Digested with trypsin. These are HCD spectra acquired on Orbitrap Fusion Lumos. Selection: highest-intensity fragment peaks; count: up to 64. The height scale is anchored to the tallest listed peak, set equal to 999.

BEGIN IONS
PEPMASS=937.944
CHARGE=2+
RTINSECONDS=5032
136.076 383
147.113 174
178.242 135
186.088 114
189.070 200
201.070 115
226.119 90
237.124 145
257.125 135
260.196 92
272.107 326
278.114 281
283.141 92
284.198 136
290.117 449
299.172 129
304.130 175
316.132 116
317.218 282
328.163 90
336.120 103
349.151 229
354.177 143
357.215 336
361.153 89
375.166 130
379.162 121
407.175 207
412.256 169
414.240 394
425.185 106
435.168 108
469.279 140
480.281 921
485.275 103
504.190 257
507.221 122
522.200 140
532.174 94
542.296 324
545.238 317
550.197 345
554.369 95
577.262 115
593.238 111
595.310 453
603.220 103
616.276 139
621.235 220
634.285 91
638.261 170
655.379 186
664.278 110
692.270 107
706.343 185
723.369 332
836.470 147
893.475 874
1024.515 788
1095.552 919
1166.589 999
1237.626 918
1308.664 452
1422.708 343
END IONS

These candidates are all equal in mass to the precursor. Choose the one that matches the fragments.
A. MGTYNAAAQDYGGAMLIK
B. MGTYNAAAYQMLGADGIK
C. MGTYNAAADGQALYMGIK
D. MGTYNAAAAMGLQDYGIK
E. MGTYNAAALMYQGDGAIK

Which one? D, MGTYNAAAAMGLQDYGIK. The counts of b and y ions that match are 10 for A, 11 for B, 11 for C, 16 for D and 10 for E.

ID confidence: almost certain, 99%
Ions assigned: imm. Y (136.08); y1 (147.11); int NA (186.09); b2 (189.07); int NAA (257.13); y2 (260.20); b3-H2O (272.11); int YN (278.11); b3 (290.12); int GLQ (299.17); y3 (317.22); int NAAA (328.16); int DYG (336.12); int YNA (349.15); int TYN-H2O (361.15); int TYN (379.16); b4-H2O (435.17); y4 (480.28); b5-NH3 (550.20); y5 (595.31); b6-NH3 (621.24); b6 (638.26); b7-NH3 (692.27); y6-NH3 (706.34); y6 (723.37); y8 (893.48); y9 (1024.52); y10 (1095.55); y11 (1166.59); y12 (1237.63); y13 (1308.66); y14 (1422.71)